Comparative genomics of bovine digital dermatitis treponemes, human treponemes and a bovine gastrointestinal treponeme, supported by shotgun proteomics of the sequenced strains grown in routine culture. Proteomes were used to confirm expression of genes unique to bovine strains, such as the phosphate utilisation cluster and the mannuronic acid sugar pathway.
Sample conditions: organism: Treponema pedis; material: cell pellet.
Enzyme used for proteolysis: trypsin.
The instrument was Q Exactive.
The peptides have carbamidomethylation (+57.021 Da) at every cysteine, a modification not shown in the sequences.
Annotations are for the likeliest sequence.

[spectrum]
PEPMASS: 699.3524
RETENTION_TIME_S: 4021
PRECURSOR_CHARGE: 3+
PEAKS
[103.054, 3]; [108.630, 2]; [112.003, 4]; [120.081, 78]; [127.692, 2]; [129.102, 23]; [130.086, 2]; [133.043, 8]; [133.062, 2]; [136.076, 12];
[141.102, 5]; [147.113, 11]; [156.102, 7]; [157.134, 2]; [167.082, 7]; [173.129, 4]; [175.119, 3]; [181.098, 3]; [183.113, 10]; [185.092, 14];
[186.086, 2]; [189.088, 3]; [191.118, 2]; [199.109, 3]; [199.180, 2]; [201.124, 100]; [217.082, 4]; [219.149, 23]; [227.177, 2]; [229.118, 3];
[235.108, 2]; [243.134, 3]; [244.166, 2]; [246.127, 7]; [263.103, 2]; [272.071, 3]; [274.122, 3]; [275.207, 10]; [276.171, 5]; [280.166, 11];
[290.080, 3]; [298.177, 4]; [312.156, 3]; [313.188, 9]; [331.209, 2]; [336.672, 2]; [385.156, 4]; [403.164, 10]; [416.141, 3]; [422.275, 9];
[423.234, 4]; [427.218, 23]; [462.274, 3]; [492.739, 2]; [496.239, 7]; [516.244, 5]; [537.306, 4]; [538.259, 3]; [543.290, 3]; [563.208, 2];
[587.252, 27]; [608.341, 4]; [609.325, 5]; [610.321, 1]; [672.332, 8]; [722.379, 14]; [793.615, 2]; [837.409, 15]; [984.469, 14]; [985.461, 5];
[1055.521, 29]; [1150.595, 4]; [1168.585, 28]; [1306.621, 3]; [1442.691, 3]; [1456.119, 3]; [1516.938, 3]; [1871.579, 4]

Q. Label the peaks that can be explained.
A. [(147.113, "y1 +K"), (275.207, "y2 +K"), (422.275, "y3 +F"), (537.306, "y4 +D"), (608.341, "y5 +A"), (722.379, "y6 +N"), (837.409, "y7 +D"), (984.469, "y8 +F"), (492.739, "y8 2+"), (1055.521, "y9 +A"), (1168.585, "y10 +I"), (229.118, "b2 +DI"), (129.102, "y1-H2O"), (130.086, "y1-NH3"), (1150.595, "y10-H2O"), (201.124, "a2"), (298.177, "a3"), (167.082, "internal PS-H2O"), (185.092, "internal PS"), (186.086, "internal NA"), (199.180, "internal II-CO"), (227.177, "internal II"), (235.108, "internal FD-CO"), (243.134, "internal LE"), (246.127, "internal CI-CO"), (263.103, "internal FD"), (272.071, "internal EC-H2O"), (274.122, "internal CI"), (276.171, "internal FK"), (290.080, "internal EC"), (385.156, "internal LEC-H2O"), (403.164, "internal LEC"), (416.141, "internal DNAD"), (427.218, "internal PSLE"), (516.244, "internal LECI"), (587.252, "internal PSLEC"), (120.081, "immonium F"), (133.043, "immonium C(cam)")]

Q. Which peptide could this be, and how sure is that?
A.
1. DIPSLECIIAFDNADFKK (prob. 99%)